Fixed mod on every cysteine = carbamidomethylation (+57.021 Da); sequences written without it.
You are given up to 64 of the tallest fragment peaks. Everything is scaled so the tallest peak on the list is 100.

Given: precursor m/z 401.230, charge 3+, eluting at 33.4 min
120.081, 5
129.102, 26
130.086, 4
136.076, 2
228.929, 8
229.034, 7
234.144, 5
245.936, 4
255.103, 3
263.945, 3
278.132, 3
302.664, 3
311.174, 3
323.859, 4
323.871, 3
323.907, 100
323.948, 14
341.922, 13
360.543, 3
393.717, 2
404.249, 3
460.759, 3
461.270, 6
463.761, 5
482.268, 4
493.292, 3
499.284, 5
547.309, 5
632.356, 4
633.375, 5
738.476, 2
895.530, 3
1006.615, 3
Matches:
#1 KLQELEGAVKS (0.90)
Calculated mass: 1200.6714 Da
Share of listed intensity explained: 8%
Cleavages seen: 4 of 10
Protein: Myosin-10 (MYH10, P35580)
Protein positions: 1800-1810
Protein's organism: Homo sapiens
Marked peaks: 234.14 -> y2; 404.25 -> y4; 461.27 -> y5; 482.27 -> b4-NH3; 499.28 -> b4

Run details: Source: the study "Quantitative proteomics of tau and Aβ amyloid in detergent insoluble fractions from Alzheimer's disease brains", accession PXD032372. The sample derives from Homo sapiens. Conditions of this sample: material: frontal cortex; clinical group: Alzheimer's disease. The sample was digested using Lys-N. Acquisition details: instrument Orbitrap Eclipse, fragmentation HCD.